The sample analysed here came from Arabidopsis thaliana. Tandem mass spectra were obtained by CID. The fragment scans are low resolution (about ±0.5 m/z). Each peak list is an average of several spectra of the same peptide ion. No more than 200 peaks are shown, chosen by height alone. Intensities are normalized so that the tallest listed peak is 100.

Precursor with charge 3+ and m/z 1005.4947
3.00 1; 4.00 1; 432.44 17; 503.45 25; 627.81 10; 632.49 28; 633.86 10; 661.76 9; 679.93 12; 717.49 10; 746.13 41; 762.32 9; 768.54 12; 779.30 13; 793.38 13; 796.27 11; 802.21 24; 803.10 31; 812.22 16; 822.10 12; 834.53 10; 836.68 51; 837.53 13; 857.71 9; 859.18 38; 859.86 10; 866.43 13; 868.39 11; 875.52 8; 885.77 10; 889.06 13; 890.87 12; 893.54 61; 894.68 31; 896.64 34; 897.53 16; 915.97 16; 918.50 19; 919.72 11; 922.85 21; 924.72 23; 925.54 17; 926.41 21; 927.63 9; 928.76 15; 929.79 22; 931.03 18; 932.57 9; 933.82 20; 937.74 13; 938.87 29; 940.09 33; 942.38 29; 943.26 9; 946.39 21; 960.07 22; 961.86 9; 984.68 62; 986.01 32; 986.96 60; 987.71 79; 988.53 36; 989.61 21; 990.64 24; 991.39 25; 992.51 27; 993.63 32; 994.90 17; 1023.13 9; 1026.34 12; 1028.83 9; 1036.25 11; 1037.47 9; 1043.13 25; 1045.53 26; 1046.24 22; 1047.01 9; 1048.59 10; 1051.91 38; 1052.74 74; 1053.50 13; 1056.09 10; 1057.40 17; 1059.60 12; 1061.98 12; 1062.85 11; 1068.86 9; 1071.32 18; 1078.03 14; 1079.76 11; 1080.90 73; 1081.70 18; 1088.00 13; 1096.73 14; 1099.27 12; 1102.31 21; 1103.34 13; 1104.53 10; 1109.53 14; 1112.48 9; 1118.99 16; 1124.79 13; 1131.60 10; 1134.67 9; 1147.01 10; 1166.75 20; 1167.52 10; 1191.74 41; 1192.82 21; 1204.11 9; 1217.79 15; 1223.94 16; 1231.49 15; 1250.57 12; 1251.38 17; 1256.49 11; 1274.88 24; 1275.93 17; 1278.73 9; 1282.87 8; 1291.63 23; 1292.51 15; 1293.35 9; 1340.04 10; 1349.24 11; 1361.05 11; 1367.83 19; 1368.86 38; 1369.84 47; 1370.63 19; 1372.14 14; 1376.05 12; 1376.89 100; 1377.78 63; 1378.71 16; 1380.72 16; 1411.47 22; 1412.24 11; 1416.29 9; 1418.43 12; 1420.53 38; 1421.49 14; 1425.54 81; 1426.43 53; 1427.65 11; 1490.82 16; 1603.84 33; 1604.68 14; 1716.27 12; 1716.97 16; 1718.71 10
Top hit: [Dimethyl]-N[Deamidated]MITGTSQADC[Carbamidomethyl]AVLIIDSTTGGFEAGISK[Dimethyl] (75%) or [Dimethyl]-NMITGTSQ[Deamidated]ADC[Carbamidomethyl]AVLIIDSTTGGFEAGISK[Dimethyl] (15%)
The fragments leave the site open.
Interpreted peaks, assuming the first: [(1376.89, "b27^2"), (1052.74, "b20-H2O^2"), (893.54, "y9"), (836.68, "y8"), (746.13, "b14^2"), (859.18, "b16^2"), (1420.53, "b28^2"), (894.68, "y9 isotope"), (803.10, "b15^2"), (632.49, "y6"), (503.45, "y5"), (432.44, "y4"), (837.53, "y8 isotope"), (779.30, "y7"), (1256.49, "b24^2"), (868.39, "y17^2"), (1048.59, "b10"), (762.32, "y15^2 or y7-NH3")]